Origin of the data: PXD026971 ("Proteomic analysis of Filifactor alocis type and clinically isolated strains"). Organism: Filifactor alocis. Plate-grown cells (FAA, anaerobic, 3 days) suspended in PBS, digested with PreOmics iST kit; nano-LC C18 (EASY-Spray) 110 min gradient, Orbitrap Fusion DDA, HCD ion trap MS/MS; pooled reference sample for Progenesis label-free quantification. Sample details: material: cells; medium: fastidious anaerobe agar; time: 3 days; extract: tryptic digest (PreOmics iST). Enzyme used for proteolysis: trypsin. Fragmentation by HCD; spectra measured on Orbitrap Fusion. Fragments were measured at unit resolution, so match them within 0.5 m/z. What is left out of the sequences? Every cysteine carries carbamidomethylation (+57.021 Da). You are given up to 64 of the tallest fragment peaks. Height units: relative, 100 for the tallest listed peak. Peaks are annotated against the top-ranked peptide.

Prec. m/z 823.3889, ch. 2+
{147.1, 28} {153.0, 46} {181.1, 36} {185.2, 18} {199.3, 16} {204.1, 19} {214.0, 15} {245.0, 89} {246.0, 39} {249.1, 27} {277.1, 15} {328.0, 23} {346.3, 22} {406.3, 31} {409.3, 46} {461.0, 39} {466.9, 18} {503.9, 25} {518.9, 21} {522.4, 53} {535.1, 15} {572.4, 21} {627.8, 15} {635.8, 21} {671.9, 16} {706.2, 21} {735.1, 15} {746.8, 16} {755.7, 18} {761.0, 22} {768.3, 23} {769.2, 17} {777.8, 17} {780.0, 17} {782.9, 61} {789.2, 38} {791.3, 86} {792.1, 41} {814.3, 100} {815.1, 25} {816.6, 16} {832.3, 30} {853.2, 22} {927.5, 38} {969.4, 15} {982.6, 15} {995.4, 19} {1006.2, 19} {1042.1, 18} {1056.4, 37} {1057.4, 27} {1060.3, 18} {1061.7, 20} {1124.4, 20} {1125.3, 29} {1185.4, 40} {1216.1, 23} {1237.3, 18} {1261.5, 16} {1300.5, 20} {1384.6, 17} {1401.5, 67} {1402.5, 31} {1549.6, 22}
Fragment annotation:
y(1) +K: 147.1
y(3) +YV: 409.3
y(4) +L: 522.4
y(7) +IYE: 927.5
y(8) +E: 1056.4
y(9) +E: 1185.4
y(10) +D: 1300.5
y(11) +T: 1401.5
b(2) +PM[+15.9949]: 245.0
b(4) +TD: 461.0
b(7) +EEI: 832.3
b(8) +Y: 995.4
b(9) +E: 1124.4
b(10) +L: 1237.3
y(11)-NH3: 1384.6
b(3)-H2O: 328.0
y(8) 13C: 1057.4
y(11) 13C: 1402.5
Proposed peptide: PM[+15.9949]TDEEIYELYVK
Reliability: very strong
Mods: oxidation on M2 | Chemical formula: C74H112N14O26S | Theoretical neutral mass: 1644.7593 Da | Precursor error: +2.4 ppm | Intensity explained: 35% | Cleavages seen: 10 of 12 | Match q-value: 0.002 | Protein: N-acetyl-gamma-glutamyl-phosphate reductase (argC, D6GTX7) | Location: 256-268 | Order not fixed by the main ion series: P1-M2, Y11-V12